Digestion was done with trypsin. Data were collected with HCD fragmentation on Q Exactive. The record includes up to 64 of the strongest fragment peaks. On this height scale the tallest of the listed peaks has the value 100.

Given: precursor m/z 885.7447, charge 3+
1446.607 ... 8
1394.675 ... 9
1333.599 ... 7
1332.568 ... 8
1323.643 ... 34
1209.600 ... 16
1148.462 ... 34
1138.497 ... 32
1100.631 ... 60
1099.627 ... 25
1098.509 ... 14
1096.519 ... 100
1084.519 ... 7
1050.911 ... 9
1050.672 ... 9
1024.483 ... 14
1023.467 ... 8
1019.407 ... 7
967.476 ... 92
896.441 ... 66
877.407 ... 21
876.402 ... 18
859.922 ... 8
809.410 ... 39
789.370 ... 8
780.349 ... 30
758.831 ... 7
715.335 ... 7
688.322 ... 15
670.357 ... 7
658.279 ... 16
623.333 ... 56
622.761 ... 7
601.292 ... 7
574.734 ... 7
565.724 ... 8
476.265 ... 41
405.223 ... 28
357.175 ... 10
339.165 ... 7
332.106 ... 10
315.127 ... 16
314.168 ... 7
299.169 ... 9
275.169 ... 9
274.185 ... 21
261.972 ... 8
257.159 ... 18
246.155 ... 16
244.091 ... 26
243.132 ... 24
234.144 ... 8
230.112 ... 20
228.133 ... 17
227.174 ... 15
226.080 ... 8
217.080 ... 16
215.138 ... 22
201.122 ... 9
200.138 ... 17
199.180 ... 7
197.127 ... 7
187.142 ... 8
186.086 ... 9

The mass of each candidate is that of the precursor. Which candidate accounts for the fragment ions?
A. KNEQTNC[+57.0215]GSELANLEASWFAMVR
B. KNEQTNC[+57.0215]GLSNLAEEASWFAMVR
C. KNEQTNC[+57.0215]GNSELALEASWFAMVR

A
b and y ions that find a matching peak: 19 for A, 11 for B and 13 for C.

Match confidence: 99%
Interpreted peaks: 186.086 is int. AN | 200.138 is int. NL-CO | 215.138 is int. EL-CO | 217.080 is int. SE | 226.080 is int. NE-H2O | 228.133 is int. NL | 230.112 is int. QT | 243.132 is int. EL | 244.091 is int. NE | 257.159 is y2-NH3 | 274.185 is y2 | 299.169 is int. LAN | 314.168 is int. ELA | 339.165 is int. NLE-H2O | 357.175 is int. NLE | 405.223 is y3 | 476.265 is y4 | 565.724 is b10-H2O 2+ | 574.734 is b10 2+ | 601.292 is b5 | 622.761 is b11-NH3 2+ | 623.333 is y5 | 658.279 is b12-NH3 2+ | 715.335 is b6 | 780.349 is b14 2+ | 809.410 is y6 | 896.441 is y7 | 967.476 is y8 | 1019.407 is b9 | 1096.519 is y9 | 1148.462 is b10 | 1209.600 is y10 | 1323.643 is y11 | 1332.568 is b12 | 1394.675 is y12 | 1446.607 is b13